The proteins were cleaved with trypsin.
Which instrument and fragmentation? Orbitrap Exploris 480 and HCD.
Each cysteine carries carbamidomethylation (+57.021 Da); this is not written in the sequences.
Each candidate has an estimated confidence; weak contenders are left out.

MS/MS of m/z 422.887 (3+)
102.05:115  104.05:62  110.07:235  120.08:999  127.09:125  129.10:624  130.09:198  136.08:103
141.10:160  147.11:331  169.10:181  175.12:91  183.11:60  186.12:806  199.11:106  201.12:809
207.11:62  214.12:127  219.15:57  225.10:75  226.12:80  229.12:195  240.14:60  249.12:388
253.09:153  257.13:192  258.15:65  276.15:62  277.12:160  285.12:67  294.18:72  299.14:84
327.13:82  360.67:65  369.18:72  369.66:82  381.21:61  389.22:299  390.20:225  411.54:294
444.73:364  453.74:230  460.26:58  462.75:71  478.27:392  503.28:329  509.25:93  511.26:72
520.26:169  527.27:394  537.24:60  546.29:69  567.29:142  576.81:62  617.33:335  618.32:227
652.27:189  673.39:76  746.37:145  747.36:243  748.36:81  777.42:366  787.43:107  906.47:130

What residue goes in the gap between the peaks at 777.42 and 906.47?
The spacing of 129.05 matches glutamate (E), whose residue mass is 129.04.

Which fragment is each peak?
mz,ion
147.11,y1
294.18,y2
381.21,y3
478.27,y4
777.42,y7
389.22,y7²⁺
906.47,y8
453.74,y8²⁺
527.27,y9²⁺
576.81,y10²⁺
214.12,b2
129.10,y1-H2O
130.09,y1-NH3
460.26,y4-H2O
444.73,y8-H2O²⁺
186.12,a2
102.05,immonium E
120.08,immonium F

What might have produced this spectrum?
1. NVFEGNKPSFK (very strong)

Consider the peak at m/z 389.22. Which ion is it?
The signal at m/z 389.22 corresponds to y7²⁺, namely the last 7 residues (GNKPSFK), charge 2+.

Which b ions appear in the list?
b2.

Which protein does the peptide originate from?
DUF4988 domain-containing protein (DWX27_08200, A0A412P9Z9, Bacteroides intestinalis), residues 690 to 700; the same sequence is also encoded elsewhere (other genes: 3).

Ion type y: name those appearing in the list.
y1, y2, y3, y4, y7, y8, y9 and y10.